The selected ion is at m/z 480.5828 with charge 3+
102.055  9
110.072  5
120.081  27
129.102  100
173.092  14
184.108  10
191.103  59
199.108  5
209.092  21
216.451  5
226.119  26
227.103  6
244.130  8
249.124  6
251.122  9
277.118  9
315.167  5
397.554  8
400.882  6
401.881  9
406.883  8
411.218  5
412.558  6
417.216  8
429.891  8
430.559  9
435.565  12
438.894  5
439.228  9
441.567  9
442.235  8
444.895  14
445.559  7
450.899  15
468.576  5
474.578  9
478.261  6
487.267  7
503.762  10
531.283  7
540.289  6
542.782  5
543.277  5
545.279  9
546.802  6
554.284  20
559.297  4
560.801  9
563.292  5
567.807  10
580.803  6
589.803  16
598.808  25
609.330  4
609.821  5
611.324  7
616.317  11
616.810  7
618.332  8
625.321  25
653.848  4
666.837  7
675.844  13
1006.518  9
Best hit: DKADRKKMFETA - near certain
Chemical formula: C61H102N18O20S | Mass error: +1.9 ppm | Intensity explained: 45% | Bond coverage: 6 of 11 | Source protein: Troponin I (B9VJM2) | Measured neutral mass: 1438.727 Da | Order taken from the database: D1-K2, D4-M8
Peak assignments: {"102.06": "Imm-E", "120.08": "Imm-F", "173.09": "y(2)-H2O", "191.10": "y(2)", "226.12": "b(2)-H2O", "227.10": "b(2)-NH3", "244.13": "b(2)", "249.12": "internal-FE-CO", "277.12": "internal-FE", "315.17": "b(3)", "474.58": "p-H2O^3+", "478.26": "b(8)-H2O^2+", "487.27": "b(8)^2+", "554.28": "y(9)-H2O^2+", "560.80": "b(9)^2+", "563.29": "y(9)^2+", "589.80": "y(10)-H2O^2+", "598.81": "y(10)^2+", "616.32": "b(10)-H2O^2+", "616.81": "b(10)-NH3^2+", "625.32": "b(10)^2+", "653.85": "y(11)-H2O^2+", "666.84": "b(11)-H2O^2+", "675.84": "b(11)^2+"}

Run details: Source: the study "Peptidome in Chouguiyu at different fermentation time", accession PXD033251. Species: Siniperca chuatsi. The study profiles the peptidome of Chouguiyu, a traditional fermented mandarin fish, after 0, 4 and 8 days of fermentation, with three samples per time point. It aims to identify ACE inhibitory peptides, their precursor proteins, and the microbes whose proteases may form them. No protease digestion was performed before the peptides were measured. MS2 spectra: HCD, acquired on Q Exactive HF.